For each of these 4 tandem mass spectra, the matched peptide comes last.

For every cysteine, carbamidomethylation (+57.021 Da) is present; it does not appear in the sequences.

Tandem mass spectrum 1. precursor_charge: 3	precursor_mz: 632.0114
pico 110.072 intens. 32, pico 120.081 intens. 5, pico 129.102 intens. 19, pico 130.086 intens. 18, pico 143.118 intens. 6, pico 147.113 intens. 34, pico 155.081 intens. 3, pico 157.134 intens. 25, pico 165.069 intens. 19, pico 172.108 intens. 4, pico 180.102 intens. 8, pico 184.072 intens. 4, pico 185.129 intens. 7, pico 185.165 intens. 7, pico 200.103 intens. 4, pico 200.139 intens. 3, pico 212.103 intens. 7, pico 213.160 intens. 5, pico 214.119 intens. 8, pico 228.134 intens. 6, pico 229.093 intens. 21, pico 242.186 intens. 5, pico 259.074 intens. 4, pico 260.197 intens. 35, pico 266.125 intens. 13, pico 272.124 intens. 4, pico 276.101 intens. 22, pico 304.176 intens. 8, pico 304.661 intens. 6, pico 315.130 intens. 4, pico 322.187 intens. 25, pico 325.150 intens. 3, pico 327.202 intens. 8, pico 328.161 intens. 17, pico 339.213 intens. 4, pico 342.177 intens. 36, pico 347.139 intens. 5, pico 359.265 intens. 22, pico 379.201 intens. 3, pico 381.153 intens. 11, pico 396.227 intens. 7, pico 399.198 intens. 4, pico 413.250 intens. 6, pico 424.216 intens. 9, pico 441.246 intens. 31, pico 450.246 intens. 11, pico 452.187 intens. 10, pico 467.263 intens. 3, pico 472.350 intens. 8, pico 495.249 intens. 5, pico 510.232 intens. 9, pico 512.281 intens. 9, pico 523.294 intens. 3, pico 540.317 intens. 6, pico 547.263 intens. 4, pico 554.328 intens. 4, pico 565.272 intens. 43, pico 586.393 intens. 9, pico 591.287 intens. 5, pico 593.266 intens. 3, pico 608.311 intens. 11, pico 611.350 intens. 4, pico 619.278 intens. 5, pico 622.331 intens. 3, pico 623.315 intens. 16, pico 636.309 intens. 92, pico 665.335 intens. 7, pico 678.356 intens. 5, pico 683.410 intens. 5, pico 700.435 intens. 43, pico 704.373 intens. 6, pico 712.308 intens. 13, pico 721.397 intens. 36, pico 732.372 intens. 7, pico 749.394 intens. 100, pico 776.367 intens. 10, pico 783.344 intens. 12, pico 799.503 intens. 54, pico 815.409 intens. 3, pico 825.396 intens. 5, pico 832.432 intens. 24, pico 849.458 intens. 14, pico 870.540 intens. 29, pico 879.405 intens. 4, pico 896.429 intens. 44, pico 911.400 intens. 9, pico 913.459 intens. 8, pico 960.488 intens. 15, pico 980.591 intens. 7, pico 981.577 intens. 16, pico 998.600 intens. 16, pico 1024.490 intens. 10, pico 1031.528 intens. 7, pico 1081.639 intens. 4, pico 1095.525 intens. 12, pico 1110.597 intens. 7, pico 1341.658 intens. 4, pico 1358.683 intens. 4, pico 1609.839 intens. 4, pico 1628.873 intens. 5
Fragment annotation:
ion	m/z
imm. H	110.072
y_1-H2O+	129.102
y_1-NH3+	130.086
y_1+	147.113
a_2+	157.134
int QA-CO	172.108
b_2+	185.129
int LV-CO	185.165
int QA	200.103
int NL-CO	200.139
int LV	213.160
int VN	214.119
int NL	228.134
int NN	229.093
y_2-H2O+	242.186
y_2+	260.197
int HQ	266.125
int M(+15.99)Q	276.101
b_3-H2O+	304.176
int QDA	315.130
b_3+	322.187
int NLV	327.202
int VNN	328.161
int NNL	342.177
int M(+15.99)QA	347.139
y_3+	359.265
int HQD	381.153
int AVNN	399.198
int VNNL	441.246
b_4+	450.246
int HQDA	452.187
y_4+	472.350
b_5-H2O+	547.263
b_5+	565.272
y_5+	586.393
a_6+	608.311
b_6-NH3+	619.278
b_6+	636.309
y_6-NH3+	683.410
y_6+	700.435
a_7+	721.397
b_7-NH3+	732.372
b_7+	749.394
y_7+	799.503
b_8-CH4SO+	832.432
y_8+	870.540
b_8-NH3+	879.405
b_8+	896.429
b_9-CH4SO+	960.488
y_9-NH3+	981.577
y_9+	998.600
b_9+	1024.490
b_10-CH4SO+	1031.528
y_10-CH4SO+	1081.639
b_10+	1095.525
b_13-CH4SO+	1358.683
ID: AIHQDALM(+15.99)QAVNNLVLK - confident
Calculated monoisotopic mass: 1893.0142 Da
Bond coverage: 15 of 16

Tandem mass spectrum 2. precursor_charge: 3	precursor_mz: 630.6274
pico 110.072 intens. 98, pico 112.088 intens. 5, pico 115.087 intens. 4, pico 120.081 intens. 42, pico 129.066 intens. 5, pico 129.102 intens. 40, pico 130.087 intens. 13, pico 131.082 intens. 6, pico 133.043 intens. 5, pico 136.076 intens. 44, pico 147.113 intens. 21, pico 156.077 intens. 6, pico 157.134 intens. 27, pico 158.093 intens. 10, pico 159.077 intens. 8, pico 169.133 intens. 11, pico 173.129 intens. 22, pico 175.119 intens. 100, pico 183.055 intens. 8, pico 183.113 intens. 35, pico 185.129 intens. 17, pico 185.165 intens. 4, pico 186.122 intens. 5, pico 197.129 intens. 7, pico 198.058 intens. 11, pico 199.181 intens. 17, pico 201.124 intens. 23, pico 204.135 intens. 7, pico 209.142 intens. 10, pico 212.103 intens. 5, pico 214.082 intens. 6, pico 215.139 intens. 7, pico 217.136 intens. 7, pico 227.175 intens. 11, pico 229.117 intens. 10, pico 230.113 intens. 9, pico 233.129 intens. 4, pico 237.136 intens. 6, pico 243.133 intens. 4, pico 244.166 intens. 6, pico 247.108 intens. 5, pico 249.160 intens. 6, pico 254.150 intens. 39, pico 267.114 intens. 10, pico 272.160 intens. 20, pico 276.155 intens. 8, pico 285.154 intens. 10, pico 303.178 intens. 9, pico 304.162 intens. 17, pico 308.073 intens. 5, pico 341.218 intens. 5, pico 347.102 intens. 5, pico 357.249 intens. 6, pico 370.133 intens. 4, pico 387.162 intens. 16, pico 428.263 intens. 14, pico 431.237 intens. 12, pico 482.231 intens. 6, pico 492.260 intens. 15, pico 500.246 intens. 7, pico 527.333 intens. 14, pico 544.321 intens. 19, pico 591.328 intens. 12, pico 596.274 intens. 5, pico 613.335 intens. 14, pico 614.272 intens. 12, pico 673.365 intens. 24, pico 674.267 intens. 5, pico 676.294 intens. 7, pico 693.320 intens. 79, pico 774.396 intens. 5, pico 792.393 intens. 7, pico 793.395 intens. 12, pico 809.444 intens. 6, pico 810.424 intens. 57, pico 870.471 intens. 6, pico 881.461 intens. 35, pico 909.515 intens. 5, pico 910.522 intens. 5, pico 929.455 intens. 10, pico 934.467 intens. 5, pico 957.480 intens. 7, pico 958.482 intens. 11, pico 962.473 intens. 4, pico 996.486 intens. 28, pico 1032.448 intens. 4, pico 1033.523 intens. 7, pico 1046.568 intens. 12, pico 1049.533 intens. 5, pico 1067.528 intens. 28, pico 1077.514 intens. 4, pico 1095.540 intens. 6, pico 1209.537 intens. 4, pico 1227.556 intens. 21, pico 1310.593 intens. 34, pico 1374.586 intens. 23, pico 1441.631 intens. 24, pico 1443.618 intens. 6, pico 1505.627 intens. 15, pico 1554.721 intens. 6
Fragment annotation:
ion	m/z
imm. H	110.072
imm. R-NH3	112.088
int SA-CO	131.082
imm. C(cam)	133.043
int AL-CO	157.134
y_1-NH3+	158.093
int SA	159.077
a_2+	173.129
y_1+	175.119
b_2-H2O+	183.113
int AL	185.129
b_2+	201.124
int EL-CO	215.139
int EL	243.133
a_3+	244.166
b_3-H2O+	254.150
b_3+	272.160
y_2+	303.178
int M(+15.99)C	308.073
int CAD	347.102
y_3+	431.237
y_4+	544.321
y_5+	673.365
y_6-NH3+	793.395
y_6+	810.424
y_7+	881.461
y_8+	996.486
y_9+	1067.528
y_10-H2O+	1209.537
y_10+	1227.556
y_11-CH4SO+	1310.593
y_11+	1374.586
b_13-H2O+	1441.631
y_12+	1505.627
y_13-CH4SO+	1554.721
ID: LSALMM(+15.99)CADAHELQQR - fairly confident; else LSALM(+15.99)MCADAHELQQR - doubtful
Calculated monoisotopic mass: 1888.8594 Da
Bond coverage: 14 of 15

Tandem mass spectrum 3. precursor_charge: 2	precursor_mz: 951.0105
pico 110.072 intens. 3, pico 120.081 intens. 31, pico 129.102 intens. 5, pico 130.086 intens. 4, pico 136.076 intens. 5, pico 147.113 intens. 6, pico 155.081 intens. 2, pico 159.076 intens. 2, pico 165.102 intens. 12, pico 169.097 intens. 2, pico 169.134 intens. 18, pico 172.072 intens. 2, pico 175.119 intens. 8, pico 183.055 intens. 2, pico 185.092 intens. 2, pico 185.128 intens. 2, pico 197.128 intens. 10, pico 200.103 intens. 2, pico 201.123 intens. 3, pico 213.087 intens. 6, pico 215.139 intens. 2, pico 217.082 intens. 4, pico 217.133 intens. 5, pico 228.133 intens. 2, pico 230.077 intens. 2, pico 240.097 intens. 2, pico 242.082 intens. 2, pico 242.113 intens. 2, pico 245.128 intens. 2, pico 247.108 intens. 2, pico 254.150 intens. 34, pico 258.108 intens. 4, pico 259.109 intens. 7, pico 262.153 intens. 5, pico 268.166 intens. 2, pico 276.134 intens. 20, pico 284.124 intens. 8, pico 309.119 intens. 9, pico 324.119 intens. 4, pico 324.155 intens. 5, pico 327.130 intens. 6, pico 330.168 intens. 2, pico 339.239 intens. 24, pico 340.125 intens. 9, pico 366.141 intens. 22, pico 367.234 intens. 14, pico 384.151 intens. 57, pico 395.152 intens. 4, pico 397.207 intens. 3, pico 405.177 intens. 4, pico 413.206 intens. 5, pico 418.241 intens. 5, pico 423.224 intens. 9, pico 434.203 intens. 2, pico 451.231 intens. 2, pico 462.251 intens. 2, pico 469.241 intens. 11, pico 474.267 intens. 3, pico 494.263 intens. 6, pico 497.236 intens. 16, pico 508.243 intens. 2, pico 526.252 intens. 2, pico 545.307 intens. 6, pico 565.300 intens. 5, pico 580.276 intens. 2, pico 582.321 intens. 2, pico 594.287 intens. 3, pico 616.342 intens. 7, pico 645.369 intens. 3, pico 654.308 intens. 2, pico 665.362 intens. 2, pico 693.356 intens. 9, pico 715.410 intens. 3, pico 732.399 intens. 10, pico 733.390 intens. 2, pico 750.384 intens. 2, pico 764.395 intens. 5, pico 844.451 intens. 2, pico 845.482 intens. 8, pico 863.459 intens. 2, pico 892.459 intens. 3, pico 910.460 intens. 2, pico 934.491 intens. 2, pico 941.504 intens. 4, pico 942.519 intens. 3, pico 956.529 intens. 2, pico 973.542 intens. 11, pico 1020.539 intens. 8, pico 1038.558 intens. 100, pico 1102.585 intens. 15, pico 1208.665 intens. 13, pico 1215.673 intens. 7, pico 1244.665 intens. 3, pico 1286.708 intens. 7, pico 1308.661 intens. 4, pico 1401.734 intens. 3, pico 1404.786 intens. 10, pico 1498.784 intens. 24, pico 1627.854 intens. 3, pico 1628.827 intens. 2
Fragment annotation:
ion	m/z
y_1-H2O+	129.102
y_1-NH3+	130.086
y_1+	147.113
int PVG	254.150
int GLP	268.166
b_3-H2O+	309.119
int PPE	324.155
b_3+	327.130
b_4-H2O+	366.141
int GLPV	367.234
b_4+	384.151
int PEVA	397.207
int PPEV	423.224
y_9-H2O++	462.251
a_5+	469.241
y_4+	474.267
int PPEVA	494.263
b_5+	497.236
y_5+	545.307
int PPEVAA	565.300
b_6+	594.287
y_6+	616.342
y_13-H2O++	645.369
a_7+	665.362
b_7+	693.356
y_7+	715.410
b_8+	750.384
y_8+	844.451
b_9+	863.459
y_9+	941.504
y_10-H2O+	1020.539
y_10+	1038.558
y_12+	1208.665
y_14+	1404.786
ID: (-17.03)-QNTGLPVGLPPEVAAQAQK - confident
Calculated monoisotopic mass: 1900.0054 Da
Bond coverage: 14 of 18

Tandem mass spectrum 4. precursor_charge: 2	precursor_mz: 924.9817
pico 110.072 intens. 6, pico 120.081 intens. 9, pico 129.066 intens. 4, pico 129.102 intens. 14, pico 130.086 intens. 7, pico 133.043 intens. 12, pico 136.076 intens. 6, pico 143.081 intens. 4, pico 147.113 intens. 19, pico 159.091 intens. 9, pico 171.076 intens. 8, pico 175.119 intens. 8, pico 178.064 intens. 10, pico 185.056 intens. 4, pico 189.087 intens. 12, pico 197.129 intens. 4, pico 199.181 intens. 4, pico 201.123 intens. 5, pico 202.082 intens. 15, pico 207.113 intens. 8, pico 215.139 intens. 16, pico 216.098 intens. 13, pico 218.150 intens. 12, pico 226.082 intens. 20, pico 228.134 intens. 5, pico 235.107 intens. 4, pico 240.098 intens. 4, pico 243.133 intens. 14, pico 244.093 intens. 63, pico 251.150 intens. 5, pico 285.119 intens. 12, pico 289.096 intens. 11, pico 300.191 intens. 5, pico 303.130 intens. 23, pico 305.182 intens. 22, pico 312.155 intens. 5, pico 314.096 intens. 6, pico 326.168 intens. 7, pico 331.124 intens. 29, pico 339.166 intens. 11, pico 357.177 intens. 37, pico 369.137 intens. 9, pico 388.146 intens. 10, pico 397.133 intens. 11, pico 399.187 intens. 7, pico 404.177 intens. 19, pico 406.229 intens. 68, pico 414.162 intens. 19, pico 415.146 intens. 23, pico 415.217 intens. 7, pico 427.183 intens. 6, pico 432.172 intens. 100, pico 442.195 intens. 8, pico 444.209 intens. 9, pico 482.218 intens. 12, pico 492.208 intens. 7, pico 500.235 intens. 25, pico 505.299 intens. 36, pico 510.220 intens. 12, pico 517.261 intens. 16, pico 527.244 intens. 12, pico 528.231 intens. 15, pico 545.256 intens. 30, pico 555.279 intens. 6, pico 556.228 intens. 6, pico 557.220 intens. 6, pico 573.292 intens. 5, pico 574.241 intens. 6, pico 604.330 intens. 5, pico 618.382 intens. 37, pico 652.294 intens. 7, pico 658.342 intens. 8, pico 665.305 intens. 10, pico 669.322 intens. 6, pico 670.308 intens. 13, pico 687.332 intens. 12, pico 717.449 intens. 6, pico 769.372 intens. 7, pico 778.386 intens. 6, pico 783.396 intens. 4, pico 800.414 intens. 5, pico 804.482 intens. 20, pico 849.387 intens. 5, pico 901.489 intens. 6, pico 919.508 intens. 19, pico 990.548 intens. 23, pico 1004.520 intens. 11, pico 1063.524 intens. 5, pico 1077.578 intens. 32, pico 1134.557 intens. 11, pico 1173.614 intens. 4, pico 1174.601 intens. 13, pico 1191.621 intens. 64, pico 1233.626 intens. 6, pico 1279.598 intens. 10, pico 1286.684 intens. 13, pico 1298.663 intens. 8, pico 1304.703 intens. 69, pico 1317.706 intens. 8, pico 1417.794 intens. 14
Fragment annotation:
ion	m/z
y_1-H2O+	129.102
y_1-NH3+	130.086
y_1+	147.113
b_2-H2O+	171.076
b_2+	189.087
y_2-NH3+	201.123
int SN	202.082
int EI-CO	215.139
int NE-CO	216.098
y_2+	218.150
int NE-H2O	226.082
int IN	228.134
int EI	243.133
int NE	244.093
b_3-H2O+	285.119
int SVL	300.191
b_3+	303.130
y_3+	305.182
int SNE	331.124
int NEI-H2O	339.166
int NEI	357.177
int NSAD	388.146
a_4+	404.177
y_4+	406.229
b_4-H2O+	414.162
b_4-NH3+	415.146
int DSVL	415.217
b_4+	432.172
int SNEI	444.209
y_5+	505.299
a_5+	517.261
b_5-H2O+	527.244
b_5-NH3+	528.231
b_5+	545.256
y_6+	618.382
b_6+	658.342
y_7+	717.449
y_8+	804.482
y_9+	919.508
y_10+	990.548
y_11+	1077.578
y_12-H2O+	1173.614
y_12-NH3+	1174.601
y_12+	1191.621
y_13-H2O+	1286.684
y_13+	1304.703
y_14+	1417.794
ID: TSNEIINSADSVLVTSAK - confident
Calculated monoisotopic mass: 1847.9476 Da
Bond coverage: 16 of 17

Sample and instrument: The study covers Spodoptera frugiperda and Trichoplusia ni. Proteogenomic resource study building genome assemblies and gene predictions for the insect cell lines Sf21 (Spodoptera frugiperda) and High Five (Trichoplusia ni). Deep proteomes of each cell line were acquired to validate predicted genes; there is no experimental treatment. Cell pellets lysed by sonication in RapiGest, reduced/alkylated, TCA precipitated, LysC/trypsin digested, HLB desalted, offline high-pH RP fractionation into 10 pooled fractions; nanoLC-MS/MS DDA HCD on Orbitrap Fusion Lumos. For digestion, trypsin was used. The peak lists were processed by MaxQuant, which moves fragments of known charge to their 1+ m/z.